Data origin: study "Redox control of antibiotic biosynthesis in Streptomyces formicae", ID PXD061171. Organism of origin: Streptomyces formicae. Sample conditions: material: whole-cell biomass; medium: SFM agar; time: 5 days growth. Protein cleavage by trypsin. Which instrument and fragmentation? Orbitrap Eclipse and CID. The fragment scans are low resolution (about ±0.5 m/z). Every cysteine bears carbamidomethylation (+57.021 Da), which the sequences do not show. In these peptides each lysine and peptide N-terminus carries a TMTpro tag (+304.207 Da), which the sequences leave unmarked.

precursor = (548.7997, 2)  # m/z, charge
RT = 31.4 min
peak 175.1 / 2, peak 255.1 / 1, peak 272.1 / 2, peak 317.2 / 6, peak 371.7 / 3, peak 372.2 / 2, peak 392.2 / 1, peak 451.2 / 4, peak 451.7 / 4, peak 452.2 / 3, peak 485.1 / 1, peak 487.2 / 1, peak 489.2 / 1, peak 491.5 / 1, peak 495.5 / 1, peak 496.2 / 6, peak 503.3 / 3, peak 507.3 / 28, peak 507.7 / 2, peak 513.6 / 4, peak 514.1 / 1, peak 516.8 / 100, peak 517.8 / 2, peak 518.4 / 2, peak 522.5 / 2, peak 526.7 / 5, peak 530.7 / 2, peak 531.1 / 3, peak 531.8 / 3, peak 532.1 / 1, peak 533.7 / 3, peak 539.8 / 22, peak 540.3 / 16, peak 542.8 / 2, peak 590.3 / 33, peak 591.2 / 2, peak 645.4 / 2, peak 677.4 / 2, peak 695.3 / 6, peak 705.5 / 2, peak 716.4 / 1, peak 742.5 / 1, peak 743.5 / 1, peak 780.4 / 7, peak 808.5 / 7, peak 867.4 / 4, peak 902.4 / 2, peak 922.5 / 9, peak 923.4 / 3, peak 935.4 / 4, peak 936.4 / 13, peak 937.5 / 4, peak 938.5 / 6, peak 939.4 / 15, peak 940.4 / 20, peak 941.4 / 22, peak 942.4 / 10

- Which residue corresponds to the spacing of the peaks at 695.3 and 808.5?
  Difference 113.2, in line with leucine or isoleucine (L/I) (residue mass 113.1).

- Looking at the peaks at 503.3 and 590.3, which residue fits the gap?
  The distance between the peaks is 87.0, which fits the residue mass of serine (S), 87.0.

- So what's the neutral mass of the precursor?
  1095.585 Da; that is (m/z − 1.00728) times 2.

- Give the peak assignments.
    175.1 y1
  503.3 y4
  590.3 y5
  507.3 b2
  695.3 b4
  808.5 b5
  922.5 b6
  539.8 p-H2O++
  591.2 y5 iso1
  923.4 b6 iso1

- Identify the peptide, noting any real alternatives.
  SDSTLNR
Estimated confidence: firm